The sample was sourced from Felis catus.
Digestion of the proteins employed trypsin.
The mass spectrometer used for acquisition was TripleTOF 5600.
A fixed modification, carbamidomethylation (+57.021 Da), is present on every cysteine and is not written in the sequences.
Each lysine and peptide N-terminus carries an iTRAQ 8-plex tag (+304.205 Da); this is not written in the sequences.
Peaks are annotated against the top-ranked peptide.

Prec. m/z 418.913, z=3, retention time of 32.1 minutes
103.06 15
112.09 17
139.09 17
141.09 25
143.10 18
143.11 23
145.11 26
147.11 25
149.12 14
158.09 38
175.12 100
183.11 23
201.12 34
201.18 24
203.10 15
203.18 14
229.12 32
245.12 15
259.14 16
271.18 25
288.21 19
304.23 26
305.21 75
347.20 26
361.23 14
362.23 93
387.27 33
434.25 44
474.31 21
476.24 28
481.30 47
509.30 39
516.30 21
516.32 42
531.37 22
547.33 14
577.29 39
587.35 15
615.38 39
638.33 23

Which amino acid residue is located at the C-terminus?
Arginine, written R.

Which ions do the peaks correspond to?
- 175.12: y1 +R
- 347.20: y3 +AT
- 476.24: y4 +E
- 577.29: y5 +T
- 531.37: b2 +IL
- 158.09: y1-NH3
- 259.14: y2-NH3
- 305.21: whole tag

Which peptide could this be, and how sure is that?
ILFTEATR
Match confidence: 0.99
Competing matches: nothing close

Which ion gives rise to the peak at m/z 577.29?
The peak at m/z 577.29 is the ion y5, which here means the last 5 residues (TEATR), charge 1+.

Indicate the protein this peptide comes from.
26S proteasome non-ATPase regulatory subunit 8 (PSMD8, A0ABI8AHL7), residues 283 to 290.

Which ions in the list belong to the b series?
b2.